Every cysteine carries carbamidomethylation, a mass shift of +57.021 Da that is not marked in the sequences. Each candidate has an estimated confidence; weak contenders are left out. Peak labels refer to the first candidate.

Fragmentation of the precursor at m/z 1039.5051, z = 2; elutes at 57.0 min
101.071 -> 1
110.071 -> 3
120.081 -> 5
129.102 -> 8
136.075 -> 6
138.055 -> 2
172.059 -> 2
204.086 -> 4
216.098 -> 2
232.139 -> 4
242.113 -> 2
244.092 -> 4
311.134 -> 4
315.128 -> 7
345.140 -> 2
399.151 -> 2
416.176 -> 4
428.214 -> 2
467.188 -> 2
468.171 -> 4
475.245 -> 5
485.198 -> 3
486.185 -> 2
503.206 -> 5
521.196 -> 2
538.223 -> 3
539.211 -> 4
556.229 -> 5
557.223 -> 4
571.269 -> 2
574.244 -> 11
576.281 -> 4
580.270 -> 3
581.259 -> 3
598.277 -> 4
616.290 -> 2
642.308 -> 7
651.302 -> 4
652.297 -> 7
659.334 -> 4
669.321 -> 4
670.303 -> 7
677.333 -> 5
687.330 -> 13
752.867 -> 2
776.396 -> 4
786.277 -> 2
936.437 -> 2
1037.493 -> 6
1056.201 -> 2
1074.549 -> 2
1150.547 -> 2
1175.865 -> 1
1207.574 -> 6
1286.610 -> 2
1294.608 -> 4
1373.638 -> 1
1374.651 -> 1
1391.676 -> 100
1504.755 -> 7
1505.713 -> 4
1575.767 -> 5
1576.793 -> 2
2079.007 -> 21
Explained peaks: 1391.676 y13, 687.330 b7, 574.244 b6, 670.303 b7-NH3, 315.128 int. NEA, 1504.755 y14, 1207.574 y11, 1037.493 y9, 677.333 y6, 1575.767 y15, 556.229 b6-H2O, 503.206 b5, 475.245 y4, 557.223 b6-NH3, 576.281 y5, 669.321 b7-H2O, 1294.608 y12, 232.139 y2, 659.334 y6-H2O, 776.396 y7, 244.092 int. NE, 416.176 int. TNEA, 485.198 b5-H2O, 936.437 y8, 242.113 b3-H2O, 486.185 b5-NH3, 1150.547 y10, 428.214 int. NEAL, 345.140 int. TNE, 216.098 int. TN, 752.867 y14(2+), 1374.651 y13-NH3, 1373.638 y13-H2O
Assignment: ASTNEALPSGLTCVTTGWGR
Assignment confidence: confident
Modifications: only the fixed ones; Formula: C87H140N26O31S; Precursor mass error: +2.8 ppm; Explained intensity: 67%; Bond coverage: 13 of 19; Source protein: Chymopasin (Ctrl, Q9ER05); Protein positions: 143-162; Organism: Mus musculus; Neutral mass: 2076.996 Da

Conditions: Origin (species): Mus musculus. The sample: extract: 80% acetonitrile supernatant, HLB solid phase extraction, reduced and alkylated peptides. Was there a digestion step? No, the peptides were measured without protease treatment. Spectra from Q Exactive.